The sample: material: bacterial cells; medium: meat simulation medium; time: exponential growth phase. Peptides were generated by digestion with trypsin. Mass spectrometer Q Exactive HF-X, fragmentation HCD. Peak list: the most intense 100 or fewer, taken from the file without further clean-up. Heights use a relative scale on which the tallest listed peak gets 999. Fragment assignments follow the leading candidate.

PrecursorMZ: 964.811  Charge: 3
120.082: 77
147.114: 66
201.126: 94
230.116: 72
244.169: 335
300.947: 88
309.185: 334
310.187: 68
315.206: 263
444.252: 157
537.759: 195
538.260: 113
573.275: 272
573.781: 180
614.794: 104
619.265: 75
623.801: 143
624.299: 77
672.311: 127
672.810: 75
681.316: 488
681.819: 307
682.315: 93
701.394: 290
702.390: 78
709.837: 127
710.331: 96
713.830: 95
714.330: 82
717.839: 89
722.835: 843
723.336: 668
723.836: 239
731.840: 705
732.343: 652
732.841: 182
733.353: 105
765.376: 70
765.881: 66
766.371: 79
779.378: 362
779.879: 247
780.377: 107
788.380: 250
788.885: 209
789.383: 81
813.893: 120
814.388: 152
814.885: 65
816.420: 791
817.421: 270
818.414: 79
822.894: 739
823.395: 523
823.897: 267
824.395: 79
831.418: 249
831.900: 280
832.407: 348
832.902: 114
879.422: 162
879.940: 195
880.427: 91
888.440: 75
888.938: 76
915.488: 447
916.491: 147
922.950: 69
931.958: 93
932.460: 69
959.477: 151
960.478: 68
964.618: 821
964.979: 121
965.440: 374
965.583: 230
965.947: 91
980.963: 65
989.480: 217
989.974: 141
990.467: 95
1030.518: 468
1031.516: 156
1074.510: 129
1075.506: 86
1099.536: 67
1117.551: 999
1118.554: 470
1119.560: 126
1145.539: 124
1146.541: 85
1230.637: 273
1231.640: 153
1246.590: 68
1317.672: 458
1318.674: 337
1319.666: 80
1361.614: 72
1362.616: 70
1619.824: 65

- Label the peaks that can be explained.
  147.11: y1 +K | 244.17: y2 +P | 315.21: y3 +A | 444.25: y4 +E | 701.39: y7 +GSI | 816.42: y8 +N[+0.9840] | 915.49: y9 +V | 1030.52: y10 +D | 1117.55: y11 +S | 1230.64: y12 +L | 1317.67: y13 +S | 230.12: b2 +TQ | 619.27: b5 +DHH | 831.42: b7 +IV | 959.48: b8 +Q | 1074.51: b9 +D | 537.76: b9++ | 1145.54: b10 +A | 573.28: b10++ | 1246.59: b11 +T | 623.80: b11++ | 1361.61: b12 +D | 681.32: b12++ | 731.84: b13++ +T | 788.38: b14++ +L | 831.90: b15++ +S | 888.44: b16++ +L | 931.96: b17++ +S | 989.48: b18++ +D | 1099.54: y11-H2O | 814.39: b7-NH3 | 614.79: b11-H2O++ | 672.31: b12-H2O++ | 722.84: b13-H2O++ | 779.38: b14-H2O++ | 822.89: b15-H2O++ | 879.42: b16-H2O++ | 879.94: b16-NH3++ | 922.95: b17-H2O++ | 201.13: internal LS | 538.26: b9++ iso1 | 573.78: b10++ iso1 | 624.30: b11++ iso1 | 672.81: b12-H2O++ iso1 | 681.82: b12++ iso1 | 682.32: b12++ iso2 | 723.34: b13-H2O++ iso1 | 723.84: b13-H2O++ iso2 | 732.34: b13++ iso1 | 732.84: b13++ iso2 | 779.88: b14-H2O++ iso1 | 780.38: b14-H2O++ iso2 | 788.89: b14++ iso1 | 789.38: b14++ iso2 | 817.42: y8 iso1 | 823.40: b15-H2O++ iso1 | 823.90: b15-H2O++ iso2 | 824.40: b15-H2O++ iso3 | 832.41: b15++ iso1 | 832.90: b15++ iso2 | 888.94: b16++ iso1 | 916.49: y9 iso1 | 932.46: b17++ iso1 | 960.48: b8 iso1 | 989.97: b18++ iso1 | 990.47: b18++ iso2 | 1031.52: y10 iso1 | 1075.51: b9 iso1 | 1118.55: y11 iso1 | 1119.56: y11 iso2 | 1146.54: b10 iso1 | 1231.64: y12 iso1 | 1318.67: y13 iso1 | 1362.62: b12 iso1

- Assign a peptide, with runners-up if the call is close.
  TQDHHIVQDATDTLSLSDVN[+0.9840]GSIEAPK
Probability: 0.99

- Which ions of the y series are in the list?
  y1, y2, y3, y4, y7, y8, y9, y10, y11, y12 and y13.

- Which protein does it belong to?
  Divalent metal cation transporter MntH (mntH, A0AB35FXP4, Leuconostoc gelidum), residues 7 to 33.